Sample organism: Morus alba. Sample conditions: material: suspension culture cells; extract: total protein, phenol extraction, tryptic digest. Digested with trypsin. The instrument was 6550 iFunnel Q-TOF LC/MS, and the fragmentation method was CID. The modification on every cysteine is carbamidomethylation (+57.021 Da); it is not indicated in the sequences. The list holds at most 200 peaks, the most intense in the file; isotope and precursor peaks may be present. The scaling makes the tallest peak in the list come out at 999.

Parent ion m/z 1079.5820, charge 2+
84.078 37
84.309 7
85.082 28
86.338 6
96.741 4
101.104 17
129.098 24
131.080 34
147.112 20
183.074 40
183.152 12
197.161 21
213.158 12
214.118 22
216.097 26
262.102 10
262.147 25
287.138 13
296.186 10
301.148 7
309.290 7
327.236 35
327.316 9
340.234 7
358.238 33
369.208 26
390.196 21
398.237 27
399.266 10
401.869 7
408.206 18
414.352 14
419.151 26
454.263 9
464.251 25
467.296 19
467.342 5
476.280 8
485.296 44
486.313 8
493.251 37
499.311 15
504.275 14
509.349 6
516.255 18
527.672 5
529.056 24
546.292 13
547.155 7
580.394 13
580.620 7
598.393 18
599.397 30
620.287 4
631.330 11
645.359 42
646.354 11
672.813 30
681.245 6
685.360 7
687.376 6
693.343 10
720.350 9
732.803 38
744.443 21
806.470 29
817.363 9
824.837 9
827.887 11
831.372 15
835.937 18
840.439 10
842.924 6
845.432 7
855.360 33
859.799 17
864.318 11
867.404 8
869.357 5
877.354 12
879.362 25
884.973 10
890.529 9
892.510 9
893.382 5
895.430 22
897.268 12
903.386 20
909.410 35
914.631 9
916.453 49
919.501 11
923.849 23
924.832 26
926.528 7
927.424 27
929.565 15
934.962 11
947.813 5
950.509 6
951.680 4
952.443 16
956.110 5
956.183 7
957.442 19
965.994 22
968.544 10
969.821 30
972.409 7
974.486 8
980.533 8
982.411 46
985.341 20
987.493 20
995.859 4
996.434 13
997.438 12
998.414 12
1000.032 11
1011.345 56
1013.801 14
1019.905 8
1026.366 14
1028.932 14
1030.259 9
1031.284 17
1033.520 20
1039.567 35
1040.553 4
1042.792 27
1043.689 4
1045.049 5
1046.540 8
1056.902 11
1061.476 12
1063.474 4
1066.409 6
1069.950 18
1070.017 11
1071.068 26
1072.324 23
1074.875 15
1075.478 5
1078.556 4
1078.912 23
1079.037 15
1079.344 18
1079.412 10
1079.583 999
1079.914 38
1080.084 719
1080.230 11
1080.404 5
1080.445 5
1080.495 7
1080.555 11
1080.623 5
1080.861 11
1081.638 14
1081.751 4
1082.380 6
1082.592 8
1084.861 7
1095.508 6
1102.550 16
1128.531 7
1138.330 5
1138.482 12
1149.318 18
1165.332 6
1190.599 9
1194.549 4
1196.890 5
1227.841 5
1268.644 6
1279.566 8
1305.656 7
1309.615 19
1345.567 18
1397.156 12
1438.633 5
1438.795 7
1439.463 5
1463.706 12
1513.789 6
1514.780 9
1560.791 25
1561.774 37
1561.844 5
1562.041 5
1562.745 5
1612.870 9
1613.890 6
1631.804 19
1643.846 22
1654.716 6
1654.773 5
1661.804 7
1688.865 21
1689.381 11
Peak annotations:
- 147.112: y1
- 327.236: b3
- 390.196: y3
- 509.349: b5-H2O
- 546.292: y5
- 598.393: b6
- 645.359: y6
- 884.973: b18++
- 916.453: y18++
- 950.509: b10-H2O
- 965.994: y19++
- 968.544: b10
- 1039.567: b11
- 1071.068: parent-NH3++
- 1102.550: y10-NH3
- 1190.599: y11
- 1305.656: y12
- 1463.706: y14
- 1513.789: b15
- 1514.780: b15 iso1
- 1560.791: y15
- 1612.870: b16
- 1631.804: y16
Leading candidate: KVVISAPSADAPMFVVGVNEK
Est. probability: 99%
PTMs: none | Formula: C97H160N24O29S | Error: -0.4 ppm | Explained intensity: 9% | Source protein: Glyceraldehyde-3-phosphate dehydrogenase (L484_023933, W9R0D7) | Order taken from the database: K1-V2, I4-S5, S8-A9, P12-V15, G17-V18, N19-E20
Looks chimeric with: GILGYTDEDVVSNDFVGDSR (2+, m/z 1079.50): y2 262.147, b5 504.275, b7 720.350, y9 996.434, y13 1438.633, y15 1654.716